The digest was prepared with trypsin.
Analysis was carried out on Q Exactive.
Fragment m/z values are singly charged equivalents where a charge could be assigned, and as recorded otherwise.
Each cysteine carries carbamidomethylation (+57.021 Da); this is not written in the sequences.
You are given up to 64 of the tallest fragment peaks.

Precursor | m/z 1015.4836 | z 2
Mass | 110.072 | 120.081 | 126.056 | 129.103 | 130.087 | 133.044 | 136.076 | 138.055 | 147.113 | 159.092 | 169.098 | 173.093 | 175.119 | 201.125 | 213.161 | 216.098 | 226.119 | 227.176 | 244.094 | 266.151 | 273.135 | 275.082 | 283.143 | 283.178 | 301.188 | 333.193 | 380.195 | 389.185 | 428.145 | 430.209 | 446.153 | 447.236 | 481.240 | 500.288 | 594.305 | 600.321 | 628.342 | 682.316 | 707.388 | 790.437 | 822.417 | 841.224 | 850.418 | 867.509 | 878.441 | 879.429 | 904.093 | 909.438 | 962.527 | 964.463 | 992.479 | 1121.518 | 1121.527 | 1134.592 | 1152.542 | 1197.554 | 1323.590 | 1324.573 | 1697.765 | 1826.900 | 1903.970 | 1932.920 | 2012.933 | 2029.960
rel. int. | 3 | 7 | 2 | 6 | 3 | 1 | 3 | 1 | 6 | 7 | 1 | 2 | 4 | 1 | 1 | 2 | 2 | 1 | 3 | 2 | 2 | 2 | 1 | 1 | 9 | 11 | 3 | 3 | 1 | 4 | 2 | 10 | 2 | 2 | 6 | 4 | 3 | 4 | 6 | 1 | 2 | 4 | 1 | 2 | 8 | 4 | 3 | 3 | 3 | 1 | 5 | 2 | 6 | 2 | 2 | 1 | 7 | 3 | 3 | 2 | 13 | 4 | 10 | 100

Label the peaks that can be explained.
120.081: immonium F; 129.103: y1-H2O; 130.087: y1-NH3; 147.113: y1; 159.092: immonium W; 266.151: b3; 283.143: int PAN; 333.193: y2; 380.195: b4; 430.209: y3-NH3; 446.153: int NESD; 447.236: y3; 481.240: b5; 594.305: y4; 682.316: b8; 707.388: y5; 822.417: y6; 878.441: b10; 909.438: y7; 992.479: b11; 1121.518: b12; 1152.542: y9; 1323.590: b14; 1697.765: b17; 1932.920: y18; 2029.960: precursor

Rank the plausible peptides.
PPANTSGGPVNESDLFNWK [confident]

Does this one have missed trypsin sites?
No missed cleavages.

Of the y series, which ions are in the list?
y1, y2, y3, y4, y5, y6, y7, y9 and y18.

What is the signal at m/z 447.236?
m/z: 447.236 | Ion: y3 | Description: the last 3 residues (NWK), charge 1+

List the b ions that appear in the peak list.
b3, b4, b5, b8, b10, b11, b12, b14 and b17.